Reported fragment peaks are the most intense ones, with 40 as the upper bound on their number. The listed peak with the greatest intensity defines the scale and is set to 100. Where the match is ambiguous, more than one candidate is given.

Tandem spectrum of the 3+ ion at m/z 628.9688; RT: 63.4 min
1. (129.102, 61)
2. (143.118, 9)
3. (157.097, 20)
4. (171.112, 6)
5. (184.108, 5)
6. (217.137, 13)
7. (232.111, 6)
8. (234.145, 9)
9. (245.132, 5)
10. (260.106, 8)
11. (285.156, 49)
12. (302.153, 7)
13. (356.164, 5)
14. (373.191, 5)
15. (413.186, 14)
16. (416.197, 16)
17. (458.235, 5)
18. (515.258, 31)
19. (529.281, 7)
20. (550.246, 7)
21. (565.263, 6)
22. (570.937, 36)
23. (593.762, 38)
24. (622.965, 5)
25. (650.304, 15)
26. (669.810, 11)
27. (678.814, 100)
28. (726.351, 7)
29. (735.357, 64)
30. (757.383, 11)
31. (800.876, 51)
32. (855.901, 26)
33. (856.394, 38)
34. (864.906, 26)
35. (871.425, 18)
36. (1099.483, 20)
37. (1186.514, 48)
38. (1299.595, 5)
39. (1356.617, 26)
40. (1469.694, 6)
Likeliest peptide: GVQMIGLSC(+125.05)NELGSHSK
Probability correct: 99%
Chemical formula: C78H129N23O27S2; Theoretical neutral mass: 1883.8870 Da; Share of listed intensity explained: 92%; Cleavages seen: 12 of 16; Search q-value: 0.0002; Residues whose order the peaks leave open: G1-V2, E11-L12, S14-H15, S16-K17
Peaks accounted for:
- 678.814: y12^2
- 735.357: y13^2
- 129.102: a2
- 800.876: y14^2
- 285.156: b3
- 1186.514: y10
- 856.394: y15-NH3^2
- 593.762: y10^2
- 515.258: y5
- 855.901: y15-H2O^2
- 1356.617: y12
- 864.906: y15^2
- 1099.483: y9
- 157.097: b2
- 871.425: y8
- 416.197: b4
- 650.304: y11^2
- 217.137: internal MI-CO
- 757.383: y7
- 669.810: y12-H2O^2
- 234.145: y2
- 143.118: internal IG-CO
- 260.106: internal QM
- 302.153: internal MIG
- 726.351: y13-H2O^2
- 529.281: b5
- 550.246: y9^2
- 232.111: internal QM-CO
- 171.112: internal IG
- 1469.694: y13
- 458.235: y4
- 622.965: p-H2O^3
- 245.132: internal MI
- 373.191: internal QMI
- 1299.595: y11

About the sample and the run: Species in the dataset: Yarrowia lipolytica and Rhodotorula toruloides. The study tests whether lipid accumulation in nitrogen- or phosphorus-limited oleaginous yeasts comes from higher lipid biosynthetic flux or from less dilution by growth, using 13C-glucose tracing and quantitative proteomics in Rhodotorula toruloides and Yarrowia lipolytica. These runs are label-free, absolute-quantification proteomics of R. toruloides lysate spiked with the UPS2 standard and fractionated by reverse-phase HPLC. Cryomilled cells lysed in SDS, reduced, NEM-alkylated, methanol-chloroform precipitated, UPS2 spiked, LysC/trypsin digested, medium-pH reverse-phase fractionated into 24 fractions; label-free DDA on nLC-1200 with Orbitrap Fusion Lumos, 90-min gradient. Experimental condition: strain: IFO0880; material: cells; method: label-free data-dependent acquisition, Orbitrap Fusion Lumos. Proteolysis was carried out with trypsin. Fragmented using HCD.